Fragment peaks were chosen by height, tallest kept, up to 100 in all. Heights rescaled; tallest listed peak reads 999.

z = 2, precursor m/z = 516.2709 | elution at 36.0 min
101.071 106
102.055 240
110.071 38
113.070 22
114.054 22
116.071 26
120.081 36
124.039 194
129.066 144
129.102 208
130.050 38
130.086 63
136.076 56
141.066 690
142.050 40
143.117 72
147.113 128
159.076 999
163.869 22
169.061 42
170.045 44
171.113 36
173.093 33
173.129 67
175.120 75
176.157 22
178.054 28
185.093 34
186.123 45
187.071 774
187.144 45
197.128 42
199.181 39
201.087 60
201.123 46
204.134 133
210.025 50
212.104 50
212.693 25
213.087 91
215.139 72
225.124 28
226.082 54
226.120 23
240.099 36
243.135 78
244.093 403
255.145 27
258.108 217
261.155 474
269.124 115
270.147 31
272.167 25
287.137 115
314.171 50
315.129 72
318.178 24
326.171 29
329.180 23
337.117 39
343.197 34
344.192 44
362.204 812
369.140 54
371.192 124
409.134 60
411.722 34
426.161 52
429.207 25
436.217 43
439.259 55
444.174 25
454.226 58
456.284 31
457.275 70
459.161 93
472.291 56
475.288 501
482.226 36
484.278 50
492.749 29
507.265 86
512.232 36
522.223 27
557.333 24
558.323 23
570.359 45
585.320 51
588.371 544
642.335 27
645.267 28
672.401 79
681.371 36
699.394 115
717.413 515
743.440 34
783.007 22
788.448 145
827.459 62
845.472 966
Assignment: GEGAELLTGGK
Conf.: 99%
PTMs: none
Molecular formula: C43H74N12O17
Precursor error: -2.2 ppm
Share of listed intensity explained: 72%
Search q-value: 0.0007
Residues the ladder does not order: G1-E2
Peak annotations: {"101.07": "int GA-CO", "102.06": "immonium E", "129.07": "int GA", "129.10": "y1-H2O", "130.09": "y1-NH3", "147.11": "y1", "159.08": "a2", "169.06": "b2-H2O", "173.09": "int AE-CO", "186.12": "y2-H2O", "187.07": "b2", "187.14": "int LT-CO", "197.13": "int LT-H2O", "201.09": "int AE", "204.13": "y2", "215.14": "int LT", "225.12": "int EL-H2O", "226.08": "b3-H2O", "240.10": "int EGA-H2O", "243.14": "int EL", "244.09": "b3", "258.11": "int EGA", "261.16": "y3", "287.14": "a4", "314.17": "int AEL", "315.13": "b4", "329.18": "int LTGG", "344.19": "y4-H2O", "362.20": "y4", "371.19": "int GAEL", "426.16": "b5-H2O", "444.17": "b5", "457.28": "y5-H2O", "475.29": "y5", "507.27": "parent-H2O++", "570.36": "y6-H2O", "588.37": "y6", "717.41": "y7", "788.45": "y8", "827.46": "y9-H2O", "845.47": "y9"}

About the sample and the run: Proteolysis: trypsin.